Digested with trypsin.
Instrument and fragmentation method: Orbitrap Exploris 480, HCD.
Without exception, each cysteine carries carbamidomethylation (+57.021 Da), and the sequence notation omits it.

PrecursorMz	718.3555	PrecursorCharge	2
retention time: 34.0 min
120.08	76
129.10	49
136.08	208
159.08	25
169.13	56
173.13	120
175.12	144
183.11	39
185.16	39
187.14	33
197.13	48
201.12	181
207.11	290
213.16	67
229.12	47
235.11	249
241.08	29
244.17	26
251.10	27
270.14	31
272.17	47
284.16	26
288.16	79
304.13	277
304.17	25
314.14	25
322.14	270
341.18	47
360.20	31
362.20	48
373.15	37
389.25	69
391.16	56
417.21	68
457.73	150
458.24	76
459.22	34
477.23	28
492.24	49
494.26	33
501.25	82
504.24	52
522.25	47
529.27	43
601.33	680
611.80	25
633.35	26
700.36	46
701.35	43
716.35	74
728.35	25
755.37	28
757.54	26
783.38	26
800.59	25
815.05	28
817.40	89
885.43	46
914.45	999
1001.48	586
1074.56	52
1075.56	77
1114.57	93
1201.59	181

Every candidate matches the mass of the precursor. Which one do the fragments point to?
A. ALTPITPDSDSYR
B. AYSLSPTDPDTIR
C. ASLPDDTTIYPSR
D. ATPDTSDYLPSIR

B (AYSLSPTDPDTIR). Matched b and y ions by option: 1 for A, 14 for B, 3 for C and 2 for D.

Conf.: very high
What each peak is: 914.45: y8, 601.33: y5, 1001.48: y9, 207.11: a2, 304.13: b3-H2O, 322.14: b3, 235.11: b2, 136.08: immonium Y, 201.12: int(SL), 1201.59: y11, 457.73: y8^2, 175.12: y1, 173.13: int(SL-CO), 1114.57: y10, 817.40: y7, 501.25: y9^2, 288.16: int(SLS), 716.35: y6, 389.25: y3, 417.21: b4-H2O, 504.24: b5-H2O, 492.24: y9-H2O^2, 522.25: b5, 183.11: int(SL-H2O), 494.26: a5, 270.14: int(SLS-H2O), 251.10: int(YS), 314.14: int(PTD)